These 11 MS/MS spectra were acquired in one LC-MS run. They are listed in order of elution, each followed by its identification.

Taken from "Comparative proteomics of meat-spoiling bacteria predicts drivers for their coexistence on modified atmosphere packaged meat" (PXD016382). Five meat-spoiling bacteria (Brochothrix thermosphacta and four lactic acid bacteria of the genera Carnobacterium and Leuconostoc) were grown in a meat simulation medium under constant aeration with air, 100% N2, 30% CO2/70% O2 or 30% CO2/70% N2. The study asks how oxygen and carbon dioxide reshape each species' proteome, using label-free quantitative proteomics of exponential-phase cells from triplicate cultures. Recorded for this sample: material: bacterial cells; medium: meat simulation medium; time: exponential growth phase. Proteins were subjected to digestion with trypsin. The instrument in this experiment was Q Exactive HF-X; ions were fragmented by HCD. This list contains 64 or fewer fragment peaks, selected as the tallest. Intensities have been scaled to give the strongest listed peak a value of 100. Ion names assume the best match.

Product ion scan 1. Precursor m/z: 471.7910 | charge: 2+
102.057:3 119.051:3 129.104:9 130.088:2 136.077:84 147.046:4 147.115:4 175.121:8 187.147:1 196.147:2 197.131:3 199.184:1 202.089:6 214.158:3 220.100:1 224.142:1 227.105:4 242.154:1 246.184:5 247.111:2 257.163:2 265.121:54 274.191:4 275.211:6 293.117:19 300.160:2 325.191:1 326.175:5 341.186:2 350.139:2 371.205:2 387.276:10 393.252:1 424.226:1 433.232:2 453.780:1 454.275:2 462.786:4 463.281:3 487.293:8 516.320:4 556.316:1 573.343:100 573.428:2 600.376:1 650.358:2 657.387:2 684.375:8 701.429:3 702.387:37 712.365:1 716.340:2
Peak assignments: y_1-H2O 129.104, y_1-NH3 130.088, y_1 147.115, a_2 214.158, b_2-H2O 224.142, b_2 242.154, y_2 275.211, b_3-H2O 325.191, b_3-NH3 326.175, parent-H2O++ 462.786, parent-NH3++ 463.281, y_4 487.293, y_5 600.376, b_6-H2O 650.358, y_6 701.429
Suggested sequence: QLTLPDKK (90%)
Precursor mass error: +13.6 ppm; Cleavages seen: 5 of 7; Residues the ladder does not order: Q1-L2, P5-D6

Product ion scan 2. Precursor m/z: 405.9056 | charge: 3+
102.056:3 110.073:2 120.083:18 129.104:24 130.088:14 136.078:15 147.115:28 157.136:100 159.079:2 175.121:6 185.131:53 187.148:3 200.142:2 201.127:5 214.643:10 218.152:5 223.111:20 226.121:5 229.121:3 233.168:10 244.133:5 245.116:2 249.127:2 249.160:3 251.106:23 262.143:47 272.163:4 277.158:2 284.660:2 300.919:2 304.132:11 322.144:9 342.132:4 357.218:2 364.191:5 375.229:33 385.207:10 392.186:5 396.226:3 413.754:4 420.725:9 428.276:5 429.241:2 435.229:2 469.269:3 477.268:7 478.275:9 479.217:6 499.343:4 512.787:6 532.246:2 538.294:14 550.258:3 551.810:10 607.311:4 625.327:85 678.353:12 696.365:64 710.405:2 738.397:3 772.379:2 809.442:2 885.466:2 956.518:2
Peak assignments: Imm-E 102.056, Imm-F 120.083, y_1-H2O 129.104, y_1-NH3 130.088, y_1 147.115, y_2-H2O 200.142, y_2-NH3 201.127, y_2 218.152, a_2 233.168, y_7++ 413.754, y_8-H2O++ 469.269, y_8++ 478.275, y_9++ 551.810, b_7 885.466
Suggested sequence: LFEQRPNIAK (90%)
Precursor mass error: +14.6 ppm; Cleavages seen: 6 of 9; Residues the ladder does not order: Q4-N7

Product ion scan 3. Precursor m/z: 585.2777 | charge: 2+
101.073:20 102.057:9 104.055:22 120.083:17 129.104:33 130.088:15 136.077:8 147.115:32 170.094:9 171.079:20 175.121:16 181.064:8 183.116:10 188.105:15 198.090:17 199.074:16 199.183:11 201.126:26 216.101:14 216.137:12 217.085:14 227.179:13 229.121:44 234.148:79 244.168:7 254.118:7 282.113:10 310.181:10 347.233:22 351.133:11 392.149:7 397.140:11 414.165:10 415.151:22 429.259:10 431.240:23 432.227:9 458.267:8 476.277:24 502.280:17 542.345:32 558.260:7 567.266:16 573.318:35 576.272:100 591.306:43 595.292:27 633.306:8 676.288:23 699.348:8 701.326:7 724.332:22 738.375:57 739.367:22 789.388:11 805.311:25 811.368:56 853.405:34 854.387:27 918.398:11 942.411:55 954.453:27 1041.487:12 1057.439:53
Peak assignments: a_1 101.073, Imm-E 102.057, Imm-F 120.083, y_1-H2O 129.104, y_1-NH3 130.088, y_1 147.115, int(IS-H2O) 183.116, a_2 188.105, b_2-H2O 198.090, b_2-NH3 199.074, int(IS) 201.126, b_2 216.101, y_2-H2O 216.137, int(TD) 217.085, y_2 234.148, y_3 347.233, int(FDE) 392.149, b_4-H2O 414.165, b_4-NH3 415.151, y_4-H2O 458.267, y_4 476.277, parent-H2O++ 576.272, y_5 591.306, y_6 738.375, b_7-H2O 805.311, y_7 853.405, b_8-H2O 918.398, y_8 954.453, y_9 1041.487
Suggested sequence: QSTDFDEISK (99%)
Precursor mass error: +13.7 ppm; Cleavages seen: 9 of 9; Source protein: UPF0346 protein KII88_06215 (KII88_06215, A0AB35FZN5); Residues the ladder does not order: none

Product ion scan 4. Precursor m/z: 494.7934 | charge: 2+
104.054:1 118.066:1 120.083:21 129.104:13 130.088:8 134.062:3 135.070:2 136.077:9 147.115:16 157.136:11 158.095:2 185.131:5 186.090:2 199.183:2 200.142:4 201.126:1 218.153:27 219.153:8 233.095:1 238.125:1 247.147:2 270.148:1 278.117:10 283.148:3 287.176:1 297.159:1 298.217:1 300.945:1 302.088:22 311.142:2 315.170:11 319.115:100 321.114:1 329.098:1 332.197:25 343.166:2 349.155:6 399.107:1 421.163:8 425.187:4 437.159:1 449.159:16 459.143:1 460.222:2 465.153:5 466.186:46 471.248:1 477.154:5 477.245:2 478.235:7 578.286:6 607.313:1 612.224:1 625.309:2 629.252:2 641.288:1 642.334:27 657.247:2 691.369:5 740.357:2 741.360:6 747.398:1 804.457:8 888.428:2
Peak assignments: y_1-H2O 129.104, y_1-NH3 130.088, y_1 147.115, a_2 157.136, b_2 185.131, b_3 298.217, y_5 578.286, y_6 691.369, y_7 804.457
Suggested sequence: AILITNSEK (90%)
Precursor mass error: +12.3 ppm; Cleavages seen: 4 of 8; Residues the ladder does not order: A1-I2, T5-E8

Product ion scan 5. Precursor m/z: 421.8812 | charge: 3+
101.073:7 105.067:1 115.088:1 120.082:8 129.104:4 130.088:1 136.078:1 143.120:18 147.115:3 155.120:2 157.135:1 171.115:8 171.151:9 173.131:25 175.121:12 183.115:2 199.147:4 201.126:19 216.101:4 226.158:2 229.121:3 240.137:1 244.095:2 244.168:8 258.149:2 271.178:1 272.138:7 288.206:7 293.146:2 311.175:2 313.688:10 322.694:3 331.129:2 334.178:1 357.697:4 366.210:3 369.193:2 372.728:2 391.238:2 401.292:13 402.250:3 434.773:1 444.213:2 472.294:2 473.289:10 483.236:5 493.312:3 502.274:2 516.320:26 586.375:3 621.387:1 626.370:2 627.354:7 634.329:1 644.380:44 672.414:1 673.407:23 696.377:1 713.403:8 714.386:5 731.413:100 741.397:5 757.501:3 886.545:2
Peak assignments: Imm-Q 101.073, Imm-F 120.082, y_1-H2O 129.104, y_1-NH3 130.088, y_1 147.115, y_2-H2O 226.158, y_2 244.168, b_2 272.138, b_3 369.193, y_3 391.238, b_4 483.236, y_4-NH3 502.274, y_5 634.329
Suggested sequence: RDPNFDQFPK (90%)
Precursor mass error: +13.7 ppm; Cleavages seen: 7 of 9; Residues the ladder does not order: R1-D2, D6-Q7

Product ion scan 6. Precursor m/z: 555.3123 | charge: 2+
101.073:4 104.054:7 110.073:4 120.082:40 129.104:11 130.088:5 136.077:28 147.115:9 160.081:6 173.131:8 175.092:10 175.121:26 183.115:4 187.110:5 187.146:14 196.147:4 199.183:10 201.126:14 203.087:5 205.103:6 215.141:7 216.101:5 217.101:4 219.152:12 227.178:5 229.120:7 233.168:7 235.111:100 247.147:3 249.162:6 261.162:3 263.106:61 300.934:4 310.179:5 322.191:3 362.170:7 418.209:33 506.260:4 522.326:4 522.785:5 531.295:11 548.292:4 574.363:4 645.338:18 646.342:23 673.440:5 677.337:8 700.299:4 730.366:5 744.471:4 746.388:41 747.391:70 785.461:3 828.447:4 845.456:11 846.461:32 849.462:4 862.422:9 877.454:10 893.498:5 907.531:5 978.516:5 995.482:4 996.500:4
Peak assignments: Imm-M 104.054, y_1-H2O 129.104, y_1-NH3 130.088, Imm-Y 136.077, y_1 147.115, a_2 175.092, y_2-NH3 187.110, b_2 203.087, y_3 261.162, y_6 574.363, y_8 744.471, b_8 849.462, y_9 907.531
Suggested sequence: MAYAVIVTGGK (90%)
Precursor mass error: +13.5 ppm; Cleavages seen: 5 of 10; Source protein: Large ribosomal subunit protein bL21 (rplU, A0AB35FWM7); Residues the ladder does not order: M1-A2, A4-V5, I6-T8
Probable co-eluting peptide: DFVTNLGADR/2 at m/z 554.28, with y_1 175.121, b_2 263.106, y_4 418.209, y_5 531.295, y_6 645.338, y_7 746.388, y_8 845.456

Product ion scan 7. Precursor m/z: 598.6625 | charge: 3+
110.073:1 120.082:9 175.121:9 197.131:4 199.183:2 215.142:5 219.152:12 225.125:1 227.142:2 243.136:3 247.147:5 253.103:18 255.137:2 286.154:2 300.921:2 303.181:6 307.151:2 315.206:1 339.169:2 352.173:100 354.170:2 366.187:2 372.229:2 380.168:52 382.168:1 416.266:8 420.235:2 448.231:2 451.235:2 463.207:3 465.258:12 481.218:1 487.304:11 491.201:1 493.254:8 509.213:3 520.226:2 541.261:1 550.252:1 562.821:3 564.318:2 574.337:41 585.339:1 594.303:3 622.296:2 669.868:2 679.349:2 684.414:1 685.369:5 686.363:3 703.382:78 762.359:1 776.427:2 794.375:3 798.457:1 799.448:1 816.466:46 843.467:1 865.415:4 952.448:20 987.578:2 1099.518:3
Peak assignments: Imm-H 110.073, Imm-F 120.082, a_2 215.142, b_2-H2O 225.125, b_2 243.136, y_3 315.206, b_3-H2O 339.169, y_4 372.229, y_11++ 562.821, y_6 585.339, y_13++ 669.868, y_7 684.414, y_15++ 776.427, y_10 987.578
Suggested sequence: EINVDVHGFVVNVGPAK (90%)
Precursor mass error: +10.3 ppm; Cleavages seen: 8 of 16; Residues the ladder does not order: E1-I2, N3-V4, D5-V6, G8-V10, N12-V13, P15-K17

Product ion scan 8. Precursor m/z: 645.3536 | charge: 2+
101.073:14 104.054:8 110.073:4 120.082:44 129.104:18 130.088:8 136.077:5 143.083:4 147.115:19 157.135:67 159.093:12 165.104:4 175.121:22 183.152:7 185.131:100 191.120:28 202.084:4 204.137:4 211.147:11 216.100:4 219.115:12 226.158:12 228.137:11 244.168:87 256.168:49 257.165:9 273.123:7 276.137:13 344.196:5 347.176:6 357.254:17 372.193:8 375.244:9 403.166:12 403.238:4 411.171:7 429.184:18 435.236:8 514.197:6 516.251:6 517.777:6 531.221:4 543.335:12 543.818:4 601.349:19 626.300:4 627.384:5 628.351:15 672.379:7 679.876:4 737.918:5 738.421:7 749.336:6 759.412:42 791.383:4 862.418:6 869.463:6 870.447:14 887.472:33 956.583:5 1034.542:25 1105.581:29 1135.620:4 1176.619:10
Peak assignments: Imm-Q 101.073, Imm-F 120.082, y_1-H2O 129.104, y_1-NH3 130.088, int(AA) 143.083, y_1 147.115, a_2 157.135, Imm-W 159.093, int(LP-CO) 183.152, b_2 185.131, int(AF-CO) 191.120, int(LP) 211.147, int(QS) 216.100, int(AF) 219.115, y_2-H2O 226.158, y_2 244.168, b_3 256.168, int(FQ) 276.137, int(AFQ) 347.176, y_3 357.254, a_4 375.244, int(SEW) 403.166, b_4 403.238, y_7-H2O++ 435.236, int(SEWL) 516.251, y_8++ 517.777, y_4 543.335, y_5 672.379, y_6 759.412, y_7-H2O 869.463, y_7-NH3 870.447, y_7 887.472, y_8 1034.542, y_9 1105.581, y_10 1176.619
Suggested sequence: LAAFQSEWLPK (99%)
Precursor mass error: +8.6 ppm; Cleavages seen: 10 of 10; Source protein: Polyprenyl synthetase family protein (KII88_06935, A0AB35G090); Residues the ladder does not order: none

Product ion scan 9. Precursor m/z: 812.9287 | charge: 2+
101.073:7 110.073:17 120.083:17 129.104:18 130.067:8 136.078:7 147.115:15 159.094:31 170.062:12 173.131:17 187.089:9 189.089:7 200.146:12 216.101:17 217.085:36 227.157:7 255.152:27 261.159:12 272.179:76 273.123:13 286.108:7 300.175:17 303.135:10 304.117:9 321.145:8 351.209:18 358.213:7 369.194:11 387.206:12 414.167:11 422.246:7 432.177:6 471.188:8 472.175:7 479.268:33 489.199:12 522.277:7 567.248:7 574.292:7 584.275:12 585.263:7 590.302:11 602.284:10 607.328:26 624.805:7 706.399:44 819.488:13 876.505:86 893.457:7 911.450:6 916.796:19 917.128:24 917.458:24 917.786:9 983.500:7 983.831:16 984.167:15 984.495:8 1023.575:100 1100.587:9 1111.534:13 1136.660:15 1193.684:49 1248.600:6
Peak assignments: Imm-Q 101.073, Imm-F 120.083, y_1-H2O 129.104, y_1 147.115, a_2 189.089, int(SQ) 216.101, b_2 217.085, int(SQG) 273.123, b_3-H2O 286.108, b_3 304.117, y_3 351.209, b_4-H2O 414.167, y_4 422.246, b_4 432.177, b_5-H2O 471.188, b_5-NH3 472.175, y_5 479.268, b_5 489.199, a_6 574.292, b_6-H2O 584.275, b_6-NH3 585.263, y_6-NH3 590.302, b_6 602.284, y_6 607.328, y_7 706.399, y_8 819.488, y_9 876.505, y_10 1023.575, y_11 1136.660, y_12 1193.684
Suggested sequence: TDSQGLFGIVQGAGFK (99%)
Precursor mass error: +10.6 ppm; Cleavages seen: 13 of 15; Residues the ladder does not order: T1-D2, G14-F15

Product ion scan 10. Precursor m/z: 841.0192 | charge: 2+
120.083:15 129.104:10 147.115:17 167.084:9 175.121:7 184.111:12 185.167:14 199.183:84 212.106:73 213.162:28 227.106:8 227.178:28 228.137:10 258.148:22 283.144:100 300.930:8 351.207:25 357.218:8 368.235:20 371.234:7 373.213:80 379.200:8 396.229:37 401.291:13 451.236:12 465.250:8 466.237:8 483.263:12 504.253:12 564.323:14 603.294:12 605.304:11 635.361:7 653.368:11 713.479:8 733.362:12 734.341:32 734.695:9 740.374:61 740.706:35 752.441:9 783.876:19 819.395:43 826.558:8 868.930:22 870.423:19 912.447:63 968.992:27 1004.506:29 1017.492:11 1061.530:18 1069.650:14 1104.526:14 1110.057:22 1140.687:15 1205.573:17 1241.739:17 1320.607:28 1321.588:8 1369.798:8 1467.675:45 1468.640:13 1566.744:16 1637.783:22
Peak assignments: y_1 175.121, a_2 185.167, b_2 213.162, y_3 401.291, y_6 713.479, y_7 826.558, y_9 1069.650, y_10 1140.687, y_11 1241.739, y_12 1369.798
Suggested sequence: IVVQTANELQAILIR (90%)
Precursor mass error: +18.1 ppm; Cleavages seen: 9 of 14; Source protein: CamS family sex pheromone protein (KII88_06950, A0AB35G0G3); Residues the ladder does not order: I1-V2, N7-E8, Q10-I12

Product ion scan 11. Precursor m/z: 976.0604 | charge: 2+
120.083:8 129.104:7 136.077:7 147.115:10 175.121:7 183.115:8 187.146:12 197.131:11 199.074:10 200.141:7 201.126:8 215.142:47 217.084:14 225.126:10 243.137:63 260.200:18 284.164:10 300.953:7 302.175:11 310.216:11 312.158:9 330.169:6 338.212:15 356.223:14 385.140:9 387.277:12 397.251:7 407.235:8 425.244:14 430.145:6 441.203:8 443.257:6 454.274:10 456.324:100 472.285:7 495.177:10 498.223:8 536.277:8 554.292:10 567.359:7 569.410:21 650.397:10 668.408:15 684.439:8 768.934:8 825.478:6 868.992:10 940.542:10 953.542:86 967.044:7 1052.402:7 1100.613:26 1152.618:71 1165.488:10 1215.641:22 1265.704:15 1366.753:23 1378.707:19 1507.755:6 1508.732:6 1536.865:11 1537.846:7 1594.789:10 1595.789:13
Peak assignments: Imm-F 120.083, Imm-Y 136.077, y_1 175.121, a_2 187.146, b_2-H2O 197.131, b_2 215.142, b_3-H2O 284.164, b_3 302.175, y_3 387.277, b_4-H2O 397.251, b_5-H2O 454.274, b_5 472.285, b_6-H2O 567.359, b_7-H2O 668.408, y_13++ 768.934, y_14++ 825.478, y_15++ 868.992, y_7 940.542, y_9 1152.618, y_10 1265.704, y_11 1366.753, y_13 1536.865
Suggested sequence: TLSLGLTIPDKFYDLVR (99%)
Precursor mass error: +12.1 ppm; Cleavages seen: 10 of 16; Residues the ladder does not order: T1-L2, P9-D10, K11-D14, L15-V16
Probable co-eluting peptide: ELLSEYDFPGDDIPVLK/2 at m/z 975.49, with y_1 147.115, b_2 243.137, y_2 260.200, b_3 356.223, b_4 443.257, y_4 456.324, y_5 569.410, y_6 684.439, y_9 953.542, y_10 1100.613, y_11 1215.641, y_12 1378.707, y_13 1507.755, y_14 1594.789